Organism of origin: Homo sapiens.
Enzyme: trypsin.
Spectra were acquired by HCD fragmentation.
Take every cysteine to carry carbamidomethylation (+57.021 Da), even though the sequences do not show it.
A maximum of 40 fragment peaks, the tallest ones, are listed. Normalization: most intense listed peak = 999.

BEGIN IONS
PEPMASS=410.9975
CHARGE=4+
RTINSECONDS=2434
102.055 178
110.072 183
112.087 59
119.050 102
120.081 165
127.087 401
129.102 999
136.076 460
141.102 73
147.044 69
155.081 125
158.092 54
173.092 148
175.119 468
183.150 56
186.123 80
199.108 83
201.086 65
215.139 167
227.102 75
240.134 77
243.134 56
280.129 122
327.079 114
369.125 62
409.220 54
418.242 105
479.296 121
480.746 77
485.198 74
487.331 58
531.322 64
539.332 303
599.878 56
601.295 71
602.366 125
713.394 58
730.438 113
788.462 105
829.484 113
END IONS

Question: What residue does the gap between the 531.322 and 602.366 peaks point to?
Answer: Observed 71.044, residue mass 71.037, matched to alanine (A).

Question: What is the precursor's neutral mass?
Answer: 1639.961 Da [(m/z − 1.00728) × 4].

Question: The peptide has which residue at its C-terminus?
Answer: That is arginine (R).

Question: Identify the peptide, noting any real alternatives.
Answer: LEAEKLKVQALKDR, very strong, 99%

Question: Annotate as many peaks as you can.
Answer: 175.119 y(1), 418.242 y(3), 531.322 y(4), 602.366 y(5), 829.484 y(7), 479.296 y(8)++, 599.878 y(10)++, 243.134 b(2), 158.092 y(1)-NH3, 713.394 y(6)-NH3, 215.139 a(2), 102.055 imm E, 112.087 imm R-NH3

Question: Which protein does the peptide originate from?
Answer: U6 snRNA-associated Sm-like protein LSm1 (LSM1, O15116), residues 107 to 120.

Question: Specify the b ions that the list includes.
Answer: b2.

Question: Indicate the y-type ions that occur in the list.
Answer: y1, y3, y4, y5, y7, y8 and y10.

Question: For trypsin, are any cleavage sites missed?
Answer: Yes; the enzyme missed 3, after K5, K7 and K12.